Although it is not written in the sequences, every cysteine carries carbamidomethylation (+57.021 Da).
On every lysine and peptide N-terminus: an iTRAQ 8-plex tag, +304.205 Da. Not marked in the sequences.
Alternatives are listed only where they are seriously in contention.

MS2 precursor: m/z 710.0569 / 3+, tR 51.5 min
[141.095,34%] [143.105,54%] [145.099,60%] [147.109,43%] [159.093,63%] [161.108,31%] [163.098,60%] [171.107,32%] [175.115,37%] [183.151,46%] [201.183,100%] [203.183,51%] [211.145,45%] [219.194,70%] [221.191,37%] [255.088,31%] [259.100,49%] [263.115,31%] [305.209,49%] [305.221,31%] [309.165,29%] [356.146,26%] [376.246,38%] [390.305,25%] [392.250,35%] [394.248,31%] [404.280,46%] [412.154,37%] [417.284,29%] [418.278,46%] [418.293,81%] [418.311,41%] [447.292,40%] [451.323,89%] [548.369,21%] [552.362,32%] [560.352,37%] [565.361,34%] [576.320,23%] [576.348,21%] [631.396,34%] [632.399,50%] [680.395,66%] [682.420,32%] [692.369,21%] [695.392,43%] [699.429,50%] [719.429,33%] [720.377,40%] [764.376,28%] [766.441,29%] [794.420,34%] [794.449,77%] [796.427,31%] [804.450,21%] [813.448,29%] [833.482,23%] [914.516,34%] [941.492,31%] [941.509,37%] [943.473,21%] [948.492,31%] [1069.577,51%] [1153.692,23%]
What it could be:
1. LFDNFQFVNFTK: 99%
Mods: only the fixed ones; Molecular formula: C88[13C]14H150N22[15N]2O25; Calculated monoisotopic mass: 2127.1614 Da; Backbone bonds with an ion: 9 of 11
Fragment matches:
- a(1), 390.305
- b(1), 418.293
- y(1), 451.323
- y(2), 552.362
- b(2), 565.361
- b(3), 680.395
- y(3)-NH3, 682.420
- y(3), 699.429
- a(4), 766.441
- b(4), 794.449
- b(5), 941.509
- b(6), 1069.577

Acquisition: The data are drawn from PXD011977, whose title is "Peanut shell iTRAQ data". The sample originates from Arachis hypogaea. Sample details: run type: fraction series; material: shell; extract: high-pH reversed-phase peptide fraction; itraq channels: mixed treatment conditions. Proteolysis was carried out with trypsin. MS instrument: TripleTOF 5600.